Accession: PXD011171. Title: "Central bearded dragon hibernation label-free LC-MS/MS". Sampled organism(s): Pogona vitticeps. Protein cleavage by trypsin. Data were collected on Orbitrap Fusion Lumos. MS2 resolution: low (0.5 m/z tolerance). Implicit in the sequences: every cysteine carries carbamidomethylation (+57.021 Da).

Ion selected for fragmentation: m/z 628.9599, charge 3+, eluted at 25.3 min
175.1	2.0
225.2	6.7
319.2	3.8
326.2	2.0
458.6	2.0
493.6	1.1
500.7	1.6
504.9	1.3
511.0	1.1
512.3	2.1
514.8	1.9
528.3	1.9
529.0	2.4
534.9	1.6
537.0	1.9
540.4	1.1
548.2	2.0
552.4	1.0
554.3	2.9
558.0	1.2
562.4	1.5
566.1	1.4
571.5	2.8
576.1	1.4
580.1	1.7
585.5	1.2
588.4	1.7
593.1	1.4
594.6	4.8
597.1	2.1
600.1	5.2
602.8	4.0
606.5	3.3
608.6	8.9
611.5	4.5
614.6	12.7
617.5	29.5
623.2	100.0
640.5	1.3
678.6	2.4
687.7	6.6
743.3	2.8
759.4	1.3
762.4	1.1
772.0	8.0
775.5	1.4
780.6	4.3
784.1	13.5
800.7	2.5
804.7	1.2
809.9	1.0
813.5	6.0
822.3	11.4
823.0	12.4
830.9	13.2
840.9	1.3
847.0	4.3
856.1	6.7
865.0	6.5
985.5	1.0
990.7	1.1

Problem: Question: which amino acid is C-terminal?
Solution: The residue is arginine (R).

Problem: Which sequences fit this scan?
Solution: SHTGEGSRSRSHTGEGSR
Chance of being right: 99%
Could also be: none in contention

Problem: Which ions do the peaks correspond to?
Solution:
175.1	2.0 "y1"
225.2	6.7 "b2"
319.2	3.8 "y3"
326.2	2.0 "b3"
458.6	2.0 "unknown"
493.6	1.1 "unknown"
500.7	1.6 "unknown"
504.9	1.3 "unknown"
511.0	1.1 "unknown"
512.3	2.1 "b5"
514.8	1.9 "unknown"
528.3	1.9 "unknown"
529.0	2.4 "unknown"
534.9	1.6 "unknown"
537.0	1.9 "unknown"
540.4	1.1 "unknown"
548.2	2.0 "unknown"
552.4	1.0 "unknown"
554.3	2.9 "unknown"
558.0	1.2 "unknown"
562.4	1.5 "unknown"
566.1	1.4 "unknown"
571.5	2.8 "unknown"
576.1	1.4 "unknown"
580.1	1.7 "unknown"
585.5	1.2 "unknown"
588.4	1.7 "unknown"
593.1	1.4 "unknown"
594.6	4.8 "unknown"
597.1	2.1 "unknown"
600.1	5.2 "unknown"
602.8	4.0 "unknown"
606.5	3.3 "unknown"
608.6	8.9 "unknown"
611.5	4.5 "unknown"
614.6	12.7 "unknown"
617.5	29.5 "unknown"
623.2	100.0 "precursor-H2O³⁺"
640.5	1.3 "unknown"
678.6	2.4 "y13-H2O²⁺"
687.7	6.6 "y13²⁺"
743.3	2.8 "unknown"
759.4	1.3 "unknown"
762.4	1.1 "unknown"
772.0	8.0 "unknown"
775.5	1.4 "unknown"
780.6	4.3 "y15²⁺"
784.1	13.5 "b15²⁺"
800.7	2.5 "unknown"
804.7	1.2 "unknown"
809.9	1.0 "unknown"
813.5	6.0 "y8-NH3"
822.3	11.4 "y16-H2O²⁺"
823.0	12.4 "unknown"
830.9	13.2 "y16²⁺"
840.9	1.3 "unknown"
847.0	4.3 "b17-H2O²⁺"
856.1	6.7 "b17²⁺"
865.0	6.5 "unknown"
985.5	1.0 "unknown"
990.7	1.1 "unknown"

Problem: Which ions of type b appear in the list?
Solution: b2, b3, b5, b15 and b17.